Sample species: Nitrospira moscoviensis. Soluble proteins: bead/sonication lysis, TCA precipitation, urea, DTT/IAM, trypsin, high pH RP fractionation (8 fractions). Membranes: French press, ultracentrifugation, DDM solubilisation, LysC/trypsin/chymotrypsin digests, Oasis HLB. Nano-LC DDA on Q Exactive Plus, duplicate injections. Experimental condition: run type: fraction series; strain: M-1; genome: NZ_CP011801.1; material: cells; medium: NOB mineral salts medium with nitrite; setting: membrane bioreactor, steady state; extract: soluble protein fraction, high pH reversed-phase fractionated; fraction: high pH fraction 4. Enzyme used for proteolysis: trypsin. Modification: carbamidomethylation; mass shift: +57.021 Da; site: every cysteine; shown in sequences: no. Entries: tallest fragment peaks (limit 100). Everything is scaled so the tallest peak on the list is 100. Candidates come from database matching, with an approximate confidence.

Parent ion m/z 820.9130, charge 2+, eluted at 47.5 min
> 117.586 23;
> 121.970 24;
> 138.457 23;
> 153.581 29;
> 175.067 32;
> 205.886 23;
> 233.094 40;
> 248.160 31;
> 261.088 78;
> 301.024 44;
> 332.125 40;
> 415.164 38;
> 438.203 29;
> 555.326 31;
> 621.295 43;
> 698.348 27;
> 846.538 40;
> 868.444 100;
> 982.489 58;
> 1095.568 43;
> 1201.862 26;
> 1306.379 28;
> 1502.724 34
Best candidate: MEATLLNPSEHGLTK
Assignment confidence: secure
Mods: none; Error: -7.6 ppm; Explained intensity: 57%; Organism: Nitrospira moscoviensis; Measured neutral mass: 1639.811 Da; Residues the ladder does not order: M1-E2, T4-L5, P8-E10, H11-L13, T14-K15
Labelled peaks:
ion	m/z
a2	233.094
y2	248.160
b2	261.088
b3	332.125
b4-H2O	415.164
y5	555.326
internal PSEHGL	621.295
y8	868.444
y9	982.489
y10	1095.568